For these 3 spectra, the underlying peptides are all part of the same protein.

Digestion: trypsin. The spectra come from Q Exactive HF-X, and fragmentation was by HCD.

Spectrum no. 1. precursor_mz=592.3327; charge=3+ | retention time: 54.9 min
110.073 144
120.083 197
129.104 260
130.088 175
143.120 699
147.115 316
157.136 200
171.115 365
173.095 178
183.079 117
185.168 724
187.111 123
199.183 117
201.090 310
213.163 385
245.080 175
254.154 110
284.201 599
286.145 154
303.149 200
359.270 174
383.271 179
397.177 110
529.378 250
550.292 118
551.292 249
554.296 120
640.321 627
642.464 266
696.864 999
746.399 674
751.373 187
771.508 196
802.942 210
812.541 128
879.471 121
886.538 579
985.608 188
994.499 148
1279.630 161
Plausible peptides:
* GLIVIGDLDKAEGFAEK [very high, 99%]
Matched peaks: imm(F) at 120.08, y1-H2O at 129.10, y1-NH3 at 130.09, a2 at 143.12, y1 at 147.12, b2 at 171.12, int(AE-CO) at 173.10, int(AE-H2O) at 183.08, int(IV-CO) at 185.17, int(AE) at 201.09, int(IV) at 213.16, b3 at 284.20, int(IGD) at 286.15, b4 at 383.27, y5 at 551.29, y10^2 at 554.30, y12^2 at 640.32, y13^2 at 696.86, y14^2 at 746.40, y7 at 751.37, y15^2 at 802.94, y8 at 879.47, y9 at 994.50, y12 at 1279.63

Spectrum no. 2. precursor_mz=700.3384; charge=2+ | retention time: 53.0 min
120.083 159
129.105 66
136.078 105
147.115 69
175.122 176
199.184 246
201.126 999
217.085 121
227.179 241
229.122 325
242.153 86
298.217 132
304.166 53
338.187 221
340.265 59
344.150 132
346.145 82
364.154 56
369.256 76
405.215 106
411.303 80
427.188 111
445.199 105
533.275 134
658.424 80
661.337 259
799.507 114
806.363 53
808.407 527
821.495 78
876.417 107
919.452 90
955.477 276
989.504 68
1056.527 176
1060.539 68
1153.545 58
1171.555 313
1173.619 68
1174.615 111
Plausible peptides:
* DIDTFFQQTER [very high, 99%]
Matched peaks: imm(F) at 120.08, y1 at 175.12, a2 at 201.13, int(DT) at 217.09, b2 at 229.12, y2 at 304.17, b3 at 344.15, int(DTF-H2O) at 346.15, int(DTF) at 364.15, y3 at 405.22, b4-H2O at 427.19, b4 at 445.20, y4 at 533.28, y5 at 661.34, y6 at 808.41, y7 at 955.48, y8 at 1056.53, y9-H2O at 1153.55, y9 at 1171.56
Apparently also in the isolation window: LILAIVQDQDSGK [z=2] - y1 at 147.12, b2 at 227.18, b3 at 340.27, b4 at 411.30, y8 at 876.42, y9 at 989.50, y10 at 1060.54

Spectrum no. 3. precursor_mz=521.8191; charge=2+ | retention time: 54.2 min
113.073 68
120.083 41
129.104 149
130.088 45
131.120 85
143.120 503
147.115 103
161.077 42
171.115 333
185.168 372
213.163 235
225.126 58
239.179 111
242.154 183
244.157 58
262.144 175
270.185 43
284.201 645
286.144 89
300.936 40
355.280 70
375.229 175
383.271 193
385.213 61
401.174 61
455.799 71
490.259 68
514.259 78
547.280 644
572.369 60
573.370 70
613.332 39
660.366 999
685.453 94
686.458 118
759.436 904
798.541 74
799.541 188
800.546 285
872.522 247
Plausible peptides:
* GLIVIGDLDK [very high, 99%]
Matched peaks: y1-H2O at 129.10, y1-NH3 at 130.09, a2 at 143.12, y1 at 147.12, b2 at 171.12, int(IV-CO) at 185.17, int(IV) at 213.16, y2 at 262.14, int(VIG) at 270.19, b3 at 284.20, int(IGD) at 286.14, y3 at 375.23, b4 at 383.27, int(VIGD) at 385.21, int(GDLD) at 401.17, y4 at 490.26, y5 at 547.28, y6 at 660.37, y7 at 759.44, y8 at 872.52

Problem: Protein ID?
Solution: 2-succinyl-5-enolpyruvyl-6-hydroxy-3-cyclohexene-1-carboxylate synthase (menD, A0A1D2LSD9, Brochothrix thermosphacta).

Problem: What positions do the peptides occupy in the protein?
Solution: GLIVIGDLDK (223-232), GLIVIGDLDKAEGFAEK (223-239), DIDTFFQQTER (413-423).

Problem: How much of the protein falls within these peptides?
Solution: 28 out of 581 residues (5%).